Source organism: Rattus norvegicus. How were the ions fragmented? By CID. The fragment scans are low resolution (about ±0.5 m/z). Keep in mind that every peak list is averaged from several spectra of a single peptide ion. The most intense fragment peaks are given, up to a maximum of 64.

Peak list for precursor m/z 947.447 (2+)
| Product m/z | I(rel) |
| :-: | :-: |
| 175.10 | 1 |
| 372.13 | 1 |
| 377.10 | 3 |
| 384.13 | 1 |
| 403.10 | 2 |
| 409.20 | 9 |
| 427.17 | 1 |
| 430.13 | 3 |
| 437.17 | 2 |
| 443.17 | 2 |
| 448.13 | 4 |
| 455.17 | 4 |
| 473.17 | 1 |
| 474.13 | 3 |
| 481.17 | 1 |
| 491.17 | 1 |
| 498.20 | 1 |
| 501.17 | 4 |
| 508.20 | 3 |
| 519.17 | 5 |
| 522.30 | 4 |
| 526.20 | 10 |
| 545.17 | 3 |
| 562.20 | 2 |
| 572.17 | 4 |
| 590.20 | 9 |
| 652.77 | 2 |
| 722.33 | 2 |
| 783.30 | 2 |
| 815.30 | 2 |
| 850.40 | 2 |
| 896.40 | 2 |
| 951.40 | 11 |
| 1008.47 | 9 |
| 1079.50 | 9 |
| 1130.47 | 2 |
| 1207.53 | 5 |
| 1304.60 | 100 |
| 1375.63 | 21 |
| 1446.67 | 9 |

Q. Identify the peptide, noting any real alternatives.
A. {"M[Oxidation]GGDAAAPGAAGTQAELPHR": "99%"}

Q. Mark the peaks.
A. 175.10 y1 +R, 409.20 y3 +PH, 522.30 y4 +L, 722.33 y6 +AE, 850.40 y7 +Q, 951.40 y8 +T, 1008.47 y9 +G, 1079.50 y10 +A, 1207.53 y12 +GA, 1304.60 y13 +P, 652.77 y13 2+, 1375.63 y14 +A, 1446.67 y15 +A, 377.10 b4, 448.13 b5 +A, 519.17 b6 +A, 590.20 b7 +A, 815.30 b10 +PGA, 430.13 b5-H2O, 501.17 b6-H2O, 572.17 b7-H2O, 491.17 a6, 562.20 a7

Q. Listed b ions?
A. b4, b5, b6, b7 and b10.

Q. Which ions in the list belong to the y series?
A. y1, y3, y4, y6, y7, y8, y9, y10, y12, y13, y14 and y15.

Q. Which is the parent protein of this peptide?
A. Protein ERGIC-53 (Lman1, Q62902), residues 33 to 52.

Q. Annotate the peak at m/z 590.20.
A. m/z 590.20 corresponds to b7, i.e. the first 7 residues (MGGDAAA), charge 1+.